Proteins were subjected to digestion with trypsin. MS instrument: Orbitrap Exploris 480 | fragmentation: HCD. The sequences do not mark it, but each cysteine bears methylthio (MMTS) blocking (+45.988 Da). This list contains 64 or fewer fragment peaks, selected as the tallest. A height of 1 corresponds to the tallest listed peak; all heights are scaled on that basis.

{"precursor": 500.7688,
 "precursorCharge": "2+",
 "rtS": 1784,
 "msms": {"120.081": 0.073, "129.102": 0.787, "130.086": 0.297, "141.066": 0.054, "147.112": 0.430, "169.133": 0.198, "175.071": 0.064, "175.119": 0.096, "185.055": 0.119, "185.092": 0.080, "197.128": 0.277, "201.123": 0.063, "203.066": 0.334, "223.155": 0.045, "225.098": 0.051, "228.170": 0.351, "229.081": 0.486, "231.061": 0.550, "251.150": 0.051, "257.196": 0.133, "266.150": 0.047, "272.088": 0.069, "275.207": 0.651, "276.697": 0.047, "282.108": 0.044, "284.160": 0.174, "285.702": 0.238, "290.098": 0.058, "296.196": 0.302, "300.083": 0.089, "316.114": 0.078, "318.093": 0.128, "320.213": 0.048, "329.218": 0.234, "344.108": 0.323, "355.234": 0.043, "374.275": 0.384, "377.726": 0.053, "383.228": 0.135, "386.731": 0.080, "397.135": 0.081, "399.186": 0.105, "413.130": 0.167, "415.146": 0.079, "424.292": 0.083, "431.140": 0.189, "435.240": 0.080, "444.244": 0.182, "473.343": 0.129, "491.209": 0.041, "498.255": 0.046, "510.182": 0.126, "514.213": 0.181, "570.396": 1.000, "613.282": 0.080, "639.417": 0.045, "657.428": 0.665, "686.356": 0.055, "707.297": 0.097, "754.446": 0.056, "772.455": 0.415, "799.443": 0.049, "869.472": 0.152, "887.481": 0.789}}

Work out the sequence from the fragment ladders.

Precursor record: m/z 500.7688 | charge 2+ | neutral mass 999.523 Da.

We read the y series from the C-terminus, starting from water plus a proton (19.018):
y1 147.112: +128.094 = K
y2 275.207: +128.095 = K
y3 374.275: +99.068 = V
y4 473.343: +99.068 = V
y5 570.396: +97.053 = P
y6 657.428: +87.032 = S
y7 772.455: +115.027 = D
y8 887.481: +115.026 = D
Mass difference, last y ion to MH+: 113.05 = A with the terminal +42.01

b series, read from the N-terminus, starting from a proton (1.007):
b2 229.081: +228.074 = perhaps M + P, or N + N (order unknown)
b3 344.108: +115.027 = D
b4 431.140: +87.032 = S

The match is [Acetyl]-ADDSPVVKK (calculated mass 999.524 Da).

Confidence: very high, 99%
Fragment ions:
129.102: y1-H2O
130.086: y1-NH3
147.112: y1
169.133: int PV-CO
175.071: int DS-CO
185.055: int DS-H2O
185.092: int SP
197.128: int PV
203.066: int DS
228.170: int VK
229.081: b2
231.061: int DD
257.196: y2-H2O
266.150: int SPV-H2O
275.207: y2
284.160: int SPV
285.702: y5(2+)
296.196: int PVV
300.083: int DDS-H2O
316.114: a3
318.093: int DDS
320.213: y6-H2O(2+)
329.218: y6(2+)
344.108: b3
374.275: y3
377.726: y7-H2O(2+)
383.228: int SPVV
386.731: y7(2+)
399.186: int DSPV
413.130: b4-H2O
415.146: int DDSP
424.292: int PVVK
431.140: b4
435.240: y8-H2O(2+)
444.244: y8(2+)
473.343: y4
510.182: b5-H2O
570.396: y5
639.417: y6-H2O
657.428: y6
754.446: y7-H2O
772.455: y7
869.472: y8-H2O
887.481: y8